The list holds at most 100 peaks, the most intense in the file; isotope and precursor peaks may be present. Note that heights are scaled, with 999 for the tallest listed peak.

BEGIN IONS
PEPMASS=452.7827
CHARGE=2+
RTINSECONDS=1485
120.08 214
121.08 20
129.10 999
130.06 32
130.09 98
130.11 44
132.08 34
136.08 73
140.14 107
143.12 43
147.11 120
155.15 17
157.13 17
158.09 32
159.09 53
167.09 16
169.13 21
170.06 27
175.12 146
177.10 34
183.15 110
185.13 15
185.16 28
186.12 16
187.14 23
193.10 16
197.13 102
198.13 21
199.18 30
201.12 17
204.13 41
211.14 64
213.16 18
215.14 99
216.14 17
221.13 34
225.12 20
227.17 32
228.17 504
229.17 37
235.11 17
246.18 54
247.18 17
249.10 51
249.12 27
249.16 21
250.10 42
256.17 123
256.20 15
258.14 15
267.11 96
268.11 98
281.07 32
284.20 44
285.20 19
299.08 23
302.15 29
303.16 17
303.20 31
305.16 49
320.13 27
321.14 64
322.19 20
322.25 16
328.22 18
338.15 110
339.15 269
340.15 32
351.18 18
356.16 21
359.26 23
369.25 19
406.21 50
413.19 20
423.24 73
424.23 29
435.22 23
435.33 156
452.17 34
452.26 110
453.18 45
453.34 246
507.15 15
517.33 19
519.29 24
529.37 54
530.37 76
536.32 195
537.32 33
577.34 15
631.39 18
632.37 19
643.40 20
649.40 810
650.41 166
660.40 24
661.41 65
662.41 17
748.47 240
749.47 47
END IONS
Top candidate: [Carbamidomethyl]-VVILTFR [85%]
Mods: carbamidomethylation on the N-terminus | Calculated mass: 903.5542 Da | Share of listed intensity explained: 58% | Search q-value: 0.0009 | Order not shown by the fragments: none
Ions assigned:
F immonium 120.08
F immonium iso1 121.08
a1 129.10
a1 iso1 130.11
y1-NH3 158.09
y1 175.12
internal VI-CO 185.16
internal LT-CO 187.14
internal LT-H2O 197.13
internal LT-H2O iso1 198.13
internal IL-CO 199.18
internal VI 213.16
internal LT 215.14
internal LT iso1 216.14
internal TF-CO 221.13
internal IL 227.17
a2 228.17
a2 iso1 229.17
internal TF 249.12
b2 256.17
y2-NH3 305.16
y2 322.19
internal ILT 328.22
b3 369.25
y3-NH3 406.21
y3 423.24
y4-NH3 519.29
y4 536.32
y4 iso1 537.32
y5-H2O 631.39
y5-NH3 632.37
y5 649.40
y5 iso1 650.41
y6 748.47
y6 iso1 749.47

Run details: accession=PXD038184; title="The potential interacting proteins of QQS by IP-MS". Material from Arabidopsis thaliana was analysed. Experimental condition: material: anthers; time: flower stage 12-15; extract: immunoprecipitate. Enzyme used for proteolysis: trypsin. Precursors were fragmented using HCD; instrument: LTQ.